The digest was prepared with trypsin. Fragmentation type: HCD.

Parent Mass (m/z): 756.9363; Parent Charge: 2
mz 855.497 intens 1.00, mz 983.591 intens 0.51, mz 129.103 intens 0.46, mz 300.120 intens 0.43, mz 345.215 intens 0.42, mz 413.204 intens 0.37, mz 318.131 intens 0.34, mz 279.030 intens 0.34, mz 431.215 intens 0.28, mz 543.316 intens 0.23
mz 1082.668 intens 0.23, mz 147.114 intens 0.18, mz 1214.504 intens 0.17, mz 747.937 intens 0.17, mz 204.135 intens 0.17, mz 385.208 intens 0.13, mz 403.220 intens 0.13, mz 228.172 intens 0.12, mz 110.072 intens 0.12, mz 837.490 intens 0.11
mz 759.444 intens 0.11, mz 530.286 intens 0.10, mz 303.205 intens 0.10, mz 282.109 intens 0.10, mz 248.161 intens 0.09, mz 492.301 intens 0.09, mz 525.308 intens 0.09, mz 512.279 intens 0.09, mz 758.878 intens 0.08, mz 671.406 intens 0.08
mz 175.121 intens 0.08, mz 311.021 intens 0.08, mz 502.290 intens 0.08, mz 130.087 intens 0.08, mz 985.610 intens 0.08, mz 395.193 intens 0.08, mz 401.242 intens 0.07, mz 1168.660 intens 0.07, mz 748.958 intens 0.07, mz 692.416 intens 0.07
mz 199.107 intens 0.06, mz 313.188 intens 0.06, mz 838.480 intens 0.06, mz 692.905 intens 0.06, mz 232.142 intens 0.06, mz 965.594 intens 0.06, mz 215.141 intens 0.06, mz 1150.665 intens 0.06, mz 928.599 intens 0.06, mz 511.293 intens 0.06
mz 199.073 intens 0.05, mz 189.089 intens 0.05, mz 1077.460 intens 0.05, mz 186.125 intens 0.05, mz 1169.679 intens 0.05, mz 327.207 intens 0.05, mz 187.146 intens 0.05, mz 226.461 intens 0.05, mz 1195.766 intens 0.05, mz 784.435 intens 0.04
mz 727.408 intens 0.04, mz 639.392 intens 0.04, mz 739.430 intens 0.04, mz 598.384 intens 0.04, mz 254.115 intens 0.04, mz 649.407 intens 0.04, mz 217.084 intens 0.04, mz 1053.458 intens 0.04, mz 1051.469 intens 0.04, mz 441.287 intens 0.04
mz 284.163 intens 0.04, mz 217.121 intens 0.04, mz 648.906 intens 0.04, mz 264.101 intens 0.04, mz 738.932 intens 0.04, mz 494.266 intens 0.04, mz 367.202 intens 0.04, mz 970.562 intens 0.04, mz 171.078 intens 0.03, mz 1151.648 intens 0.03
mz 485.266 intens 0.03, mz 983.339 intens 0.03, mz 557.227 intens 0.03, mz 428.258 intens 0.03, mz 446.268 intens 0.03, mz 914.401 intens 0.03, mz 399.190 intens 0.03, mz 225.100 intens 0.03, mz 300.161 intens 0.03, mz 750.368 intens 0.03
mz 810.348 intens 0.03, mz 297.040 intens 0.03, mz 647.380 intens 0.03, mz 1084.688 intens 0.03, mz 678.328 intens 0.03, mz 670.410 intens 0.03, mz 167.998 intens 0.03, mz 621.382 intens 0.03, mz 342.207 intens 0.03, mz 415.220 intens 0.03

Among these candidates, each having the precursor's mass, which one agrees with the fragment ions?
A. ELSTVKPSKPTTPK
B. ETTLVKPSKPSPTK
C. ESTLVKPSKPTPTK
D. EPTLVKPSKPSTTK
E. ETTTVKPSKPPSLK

ESTLVKPSKPTPTK, option C. Matches among the b and y ions: 15 for A, 5 for B, 20 for C, 3 for D and 2 for E.

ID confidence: confident
Annotation: 147.114 y1, 248.161 y2, 345.215 y3, 446.268 y4, 543.316 y5, 671.406 y6, 855.497 y8, 428.258 y8++, 983.591 y9, 492.301 y9++, 1082.668 y10, 1195.766 y11, 598.384 y11++, 648.906 y12++, 692.416 y13++, 217.084 b2, 318.131 b3, 431.215 b4, 530.286 b5, 970.562 b9, 1168.660 b11, 129.103 y1-H2O, 130.087 y1-NH3, 327.207 y3-H2O, 525.308 y5-H2O, 837.490 y8-H2O, 838.480 y8-NH3, 965.594 y9-H2O, 199.073 b2-H2O, 300.120 b3-H2O, 413.204 b4-H2O, 512.279 b5-H2O, 1150.665 b11-H2O, 1151.648 b11-NH3, 189.089 a2, 403.220 a4, 502.290 a5, 747.937 prec-H2O++, 187.146 TL-CO internal, 199.107 PT internal, 215.141 TL internal, 228.172 VK internal, 313.188 KPS internal, 401.242 STLV internal, 441.287 KPSK internal, 511.293 PSKPT internal, 649.407 y12++ iso1